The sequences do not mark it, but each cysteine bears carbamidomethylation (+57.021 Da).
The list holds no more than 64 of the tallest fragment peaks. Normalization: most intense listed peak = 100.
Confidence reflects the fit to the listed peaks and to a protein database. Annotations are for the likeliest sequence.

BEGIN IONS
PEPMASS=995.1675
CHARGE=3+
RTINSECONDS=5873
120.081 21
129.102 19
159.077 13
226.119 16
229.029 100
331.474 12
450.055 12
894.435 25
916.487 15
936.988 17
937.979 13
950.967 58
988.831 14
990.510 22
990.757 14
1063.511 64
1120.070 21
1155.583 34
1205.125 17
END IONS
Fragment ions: immonium F (120.081), int SA (159.077), int PQ (226.119), b16^2+ (894.435), b17^2+ (950.967), b9 (990.510), b19^2+ (1063.511), b20^2+ (1120.070), b21^2+ (1155.583), b22^2+ (1205.125)
Top candidate: KLQDAFSSIGQSCHLDLPQIAVVGGQSAG
Match probability: 90%
Not ruled out: -
Modified residues: only the fixed ones
Chemical formula: C128H207N37O43S
Monoisotopic mass: 2982.4869 Da
Share of listed intensity explained: 57%
Bond coverage: 7 of 28
Taxon: Homo sapiens
Stretches of unproven order: K1-I9, G10-D16, P18-Q19, V23-G29

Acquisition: The analysed material came from Homo sapiens. Conditions of this sample: material: frontal cortex; clinical group: Alzheimer's disease. The digest was prepared with Lys-N. The spectra come from Orbitrap Eclipse, and fragmentation was by HCD.